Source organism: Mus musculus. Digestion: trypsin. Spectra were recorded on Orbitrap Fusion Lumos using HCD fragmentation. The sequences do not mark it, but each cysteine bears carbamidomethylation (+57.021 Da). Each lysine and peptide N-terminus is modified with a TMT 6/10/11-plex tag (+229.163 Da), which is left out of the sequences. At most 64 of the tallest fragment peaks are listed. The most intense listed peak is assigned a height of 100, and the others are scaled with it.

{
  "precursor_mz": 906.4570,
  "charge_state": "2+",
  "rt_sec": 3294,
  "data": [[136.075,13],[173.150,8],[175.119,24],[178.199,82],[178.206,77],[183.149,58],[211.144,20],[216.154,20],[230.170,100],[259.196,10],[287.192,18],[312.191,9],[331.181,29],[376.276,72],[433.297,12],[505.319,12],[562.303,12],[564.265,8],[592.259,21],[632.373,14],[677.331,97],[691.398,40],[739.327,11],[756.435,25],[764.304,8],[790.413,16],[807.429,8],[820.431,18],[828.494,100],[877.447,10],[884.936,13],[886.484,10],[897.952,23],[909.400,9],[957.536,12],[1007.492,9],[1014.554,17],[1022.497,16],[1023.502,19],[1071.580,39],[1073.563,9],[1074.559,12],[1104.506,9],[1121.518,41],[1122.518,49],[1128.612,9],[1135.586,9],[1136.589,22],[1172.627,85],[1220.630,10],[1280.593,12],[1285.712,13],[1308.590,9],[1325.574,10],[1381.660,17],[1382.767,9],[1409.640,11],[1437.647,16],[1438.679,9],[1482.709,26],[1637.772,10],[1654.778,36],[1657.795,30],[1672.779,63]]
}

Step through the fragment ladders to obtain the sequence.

The neutral mass calculated from the precursor m/z 906.4570 and charge 2+ is 1810.899 Da.

y series, C-terminal residue first, counted from water plus a proton (19.018):
y1 376.276: +357.258 = K(+229.16)
y2 505.319: +129.043 = E
y3 691.398: +186.079 = W
y ion 1022.497: +331.099 = an unassigned stretch
y ion 1135.586: +113.089 = L/I
y ion 1438.679: +303.093 = an unassigned stretch
Going from the last y ion to the whole peptide (MH+): 373.23 = possibly G + S, after taking off the terminal +229.16 (order not shown)

b series, N-terminal residue first, counted from a proton (1.007):
b1 287.192: +286.185 = G with the terminal +229.16
b ion 562.303: +275.111 = possibly F + Q, or M(+15.99) + Q (order not shown)
b ion 677.331: +115.028 = D
b ion 790.413: +113.082 = L/I
b ion 877.447: +87.034 = S
b ion 1121.518: +244.071 = possibly D + E, or M(+15.99) + P (order not shown)
The whole peptide (MH+ - H2O) lies 672.38 above the last b ion, matching an unassigned stretch

Between the cleavages of b 287.192 and y 1438.679, by the precursor mass: 87.04 = S
Between the cleavages of b 562.303 and y 1438.679, by the precursor mass: 188.07 = possibly G + M, or S + T (order not shown)

The steps fix GS[188.07]DLS[244.071]WEK, where a mass stands for residues that they leave open. L stands for leucine or isoleucine, which have the same mass.

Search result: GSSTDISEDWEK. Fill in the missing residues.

188.07 Da is ST, whose residues add up to 188.080.
244.071 Da is ED, whose residues add up to 244.070.
Whole peptide: calculated 1810.899 Da, measured 1810.899.

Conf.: firm, 99%
Ions assigned: 230.170 is intact tag | 259.196 is a1 | 287.192 is b1 | 376.276 is y1 | 505.319 is y2 | 562.303 is b4 | 677.331 is b5 | 691.398 is y3 | 790.413 is b6 | 877.447 is b7 | 1022.497 is y6 | 1023.502 is y6 M+1 | 1121.518 is b9 | 1122.518 is b9 M+1 | 1135.586 is y7 | 1438.679 is y10